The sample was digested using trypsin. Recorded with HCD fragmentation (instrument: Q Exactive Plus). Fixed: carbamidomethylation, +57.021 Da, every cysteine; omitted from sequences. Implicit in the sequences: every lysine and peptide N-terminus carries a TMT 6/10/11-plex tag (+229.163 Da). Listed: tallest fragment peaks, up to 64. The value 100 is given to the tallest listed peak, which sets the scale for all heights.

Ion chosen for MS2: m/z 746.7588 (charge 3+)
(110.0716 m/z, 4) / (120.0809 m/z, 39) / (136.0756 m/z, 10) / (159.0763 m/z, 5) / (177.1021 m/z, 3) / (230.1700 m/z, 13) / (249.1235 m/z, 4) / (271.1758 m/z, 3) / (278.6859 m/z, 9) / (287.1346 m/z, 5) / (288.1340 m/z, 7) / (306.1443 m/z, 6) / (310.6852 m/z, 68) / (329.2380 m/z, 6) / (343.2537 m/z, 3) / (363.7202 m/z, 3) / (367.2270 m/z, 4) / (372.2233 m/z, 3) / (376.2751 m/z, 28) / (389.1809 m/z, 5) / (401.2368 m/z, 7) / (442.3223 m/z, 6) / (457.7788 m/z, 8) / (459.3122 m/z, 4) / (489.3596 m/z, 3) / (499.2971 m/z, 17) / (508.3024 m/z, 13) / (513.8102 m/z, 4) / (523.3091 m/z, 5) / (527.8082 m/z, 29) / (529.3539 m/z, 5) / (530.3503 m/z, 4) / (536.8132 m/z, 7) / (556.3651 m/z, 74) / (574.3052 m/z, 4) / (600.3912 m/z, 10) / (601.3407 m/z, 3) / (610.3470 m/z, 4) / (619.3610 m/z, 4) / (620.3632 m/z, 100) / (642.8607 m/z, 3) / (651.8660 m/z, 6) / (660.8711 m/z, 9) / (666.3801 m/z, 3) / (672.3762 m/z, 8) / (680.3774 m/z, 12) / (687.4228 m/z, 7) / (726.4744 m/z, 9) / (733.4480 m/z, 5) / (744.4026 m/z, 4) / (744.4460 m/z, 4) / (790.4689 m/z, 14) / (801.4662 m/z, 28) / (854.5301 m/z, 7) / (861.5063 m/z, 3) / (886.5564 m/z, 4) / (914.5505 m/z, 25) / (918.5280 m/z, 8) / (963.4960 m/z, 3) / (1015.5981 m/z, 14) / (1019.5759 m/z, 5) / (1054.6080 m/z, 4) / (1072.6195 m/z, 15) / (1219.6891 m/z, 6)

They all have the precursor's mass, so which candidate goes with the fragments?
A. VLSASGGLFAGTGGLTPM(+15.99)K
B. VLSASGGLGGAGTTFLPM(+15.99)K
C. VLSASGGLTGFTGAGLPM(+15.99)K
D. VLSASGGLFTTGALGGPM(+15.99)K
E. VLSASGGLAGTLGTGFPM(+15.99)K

C, i.e. VLSASGGLTGFTGAGLPM(+15.99)K. Looking at matched b and y ions, we get 12 for A, 14 for B, 21 for C, 13 for D and 12 for E.

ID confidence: confident, 99%
Labelled peaks: 120.0809 (imm(F)), 159.0763 (internal-SA), 230.1700 (whole tag), 249.1235 (internal-FT), 278.6859 (y3-CH4SO^2), 287.1346 (internal-TGAG), 288.1340 (internal-TGF-H2O), 306.1443 (internal-TGF), 310.6852 (y3^2), 329.2380 (b1), 367.2270 (y4^2), 376.2751 (y1), 442.3223 (b2), 459.3122 (y2-CH4SO), 523.3091 (y2), 529.3539 (b3), 556.3651 (y3-CH4SO), 600.3912 (b4), 620.3632 (y3), 687.4228 (b5), 726.4744 (y5-CH4SO), 733.4480 (y4), 744.4460 (b6), 790.4689 (y5), 801.4662 (b7), 854.5301 (y7-CH4SO), 861.5063 (y6), 886.5564 (a8), 914.5505 (b8), 918.5280 (y7), 1015.5981 (b9), 1019.5759 (y8), 1054.6080 (b10-H2O), 1072.6195 (b10), 1219.6891 (b11)